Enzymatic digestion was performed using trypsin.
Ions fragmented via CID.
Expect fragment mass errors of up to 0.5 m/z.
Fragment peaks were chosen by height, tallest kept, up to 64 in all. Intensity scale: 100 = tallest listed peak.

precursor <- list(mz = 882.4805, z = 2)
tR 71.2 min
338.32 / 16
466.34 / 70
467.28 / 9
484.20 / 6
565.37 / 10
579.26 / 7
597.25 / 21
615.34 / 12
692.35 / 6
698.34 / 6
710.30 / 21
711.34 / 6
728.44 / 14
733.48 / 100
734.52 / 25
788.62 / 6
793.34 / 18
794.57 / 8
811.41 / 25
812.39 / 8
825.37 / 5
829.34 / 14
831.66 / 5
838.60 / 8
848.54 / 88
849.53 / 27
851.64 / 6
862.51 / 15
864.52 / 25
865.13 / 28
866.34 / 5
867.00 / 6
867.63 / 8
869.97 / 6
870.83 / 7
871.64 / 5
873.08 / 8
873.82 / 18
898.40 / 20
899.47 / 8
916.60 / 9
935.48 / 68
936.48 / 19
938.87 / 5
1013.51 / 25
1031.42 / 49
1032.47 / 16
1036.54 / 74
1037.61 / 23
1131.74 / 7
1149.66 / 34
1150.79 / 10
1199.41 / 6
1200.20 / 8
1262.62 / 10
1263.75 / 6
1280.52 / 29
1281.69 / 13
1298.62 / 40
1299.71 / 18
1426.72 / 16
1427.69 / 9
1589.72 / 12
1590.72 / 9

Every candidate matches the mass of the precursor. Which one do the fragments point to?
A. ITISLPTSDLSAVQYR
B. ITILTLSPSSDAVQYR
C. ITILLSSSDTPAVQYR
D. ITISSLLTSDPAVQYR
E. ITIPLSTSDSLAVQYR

The answer is D. Matched fragment ions of the b and y series: 7 for A, 9 for B, 11 for C, 18 for D and 7 for E.

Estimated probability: 0.99
Matched peaks:
ion	m/z
y2+ +YR	338.32
y3+ +Q	466.34
y4+ +V	565.37
y6+ +PA	733.48
y7+ +D	848.54
y8+ +S	935.48
y9+ +T	1036.54
y10+ +L	1149.66
y11+ +L	1262.62
b6+	615.34
b7+ +L	728.44
b9+ +TS	916.60
b13+	1298.62
b14+ +Q	1426.72
y10-H2O+	1131.74
b5-H2O+	484.20
prec-H2O++	873.82
y3+ iso1	467.28
y6+ iso1	734.52
y7+ iso1	849.53
y8+ iso1	936.48
y9+ iso1	1037.61
y10+ iso1	1150.79
y11+ iso1	1263.75
b13+ iso1	1299.71
b14+ iso1	1427.69